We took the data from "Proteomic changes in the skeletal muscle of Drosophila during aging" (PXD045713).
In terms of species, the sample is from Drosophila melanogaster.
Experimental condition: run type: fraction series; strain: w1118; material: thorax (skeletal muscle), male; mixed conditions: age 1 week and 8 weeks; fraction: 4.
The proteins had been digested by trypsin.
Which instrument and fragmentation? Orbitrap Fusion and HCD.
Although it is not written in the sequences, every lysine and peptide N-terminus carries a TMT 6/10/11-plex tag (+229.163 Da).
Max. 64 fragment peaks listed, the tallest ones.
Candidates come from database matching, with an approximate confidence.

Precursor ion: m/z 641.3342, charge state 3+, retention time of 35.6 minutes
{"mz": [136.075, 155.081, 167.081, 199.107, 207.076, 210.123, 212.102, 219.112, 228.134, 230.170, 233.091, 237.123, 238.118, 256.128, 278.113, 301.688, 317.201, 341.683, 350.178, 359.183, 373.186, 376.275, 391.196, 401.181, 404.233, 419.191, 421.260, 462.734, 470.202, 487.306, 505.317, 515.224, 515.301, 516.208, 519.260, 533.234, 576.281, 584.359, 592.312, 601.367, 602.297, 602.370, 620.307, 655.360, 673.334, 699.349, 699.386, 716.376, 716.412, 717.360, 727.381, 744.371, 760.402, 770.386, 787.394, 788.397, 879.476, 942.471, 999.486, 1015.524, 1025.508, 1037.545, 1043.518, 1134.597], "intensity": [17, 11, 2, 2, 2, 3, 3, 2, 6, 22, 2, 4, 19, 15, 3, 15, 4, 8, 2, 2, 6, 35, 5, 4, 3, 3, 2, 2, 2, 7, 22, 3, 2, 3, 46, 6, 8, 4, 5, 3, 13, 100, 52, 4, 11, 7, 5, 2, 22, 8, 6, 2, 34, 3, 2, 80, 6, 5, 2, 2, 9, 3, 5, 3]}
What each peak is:
ion	m/z
y1 +K	376.275
y2 +E	505.317
y3 +P	602.370
y3^2+	301.688
y4 +N	716.412
y5 +Y	879.476
y7 +GT	1037.545
y8 +P	1134.597
b1 +S	317.201
b2 +S	404.233
b3 +D	519.260
b4 +T	620.307
b5 +P	717.360
b6 +A	788.397
b8 +PG	942.471
b9 +T	1043.518
y2-18	487.306
y3-18	584.359
y4-17	699.386
b4-18	602.297
b5-18	699.349
b6-18	770.386
b9-18	1025.508
a4	592.312
a6	760.402
a9	1015.524
int. PG	155.081
int. TP	199.107
int. NP	212.102
int. PGT-18	238.118
int. PGT	256.128
int. YN	278.113
int. PGTY	419.191
int. PGTYN	533.234
immonium Y	136.075
cleaved tag	230.170
Suggested sequence: SSDTPAPGTYNPEK (high)
Modified residues: only the fixed ones | Elemental formula: C78[13C]8H134N18[15N]2O29 | Precursor error: -1.4 ppm | Intensity explained: 85% | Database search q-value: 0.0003 | Measured neutral mass: 1920.981 Da | Order taken from the database: none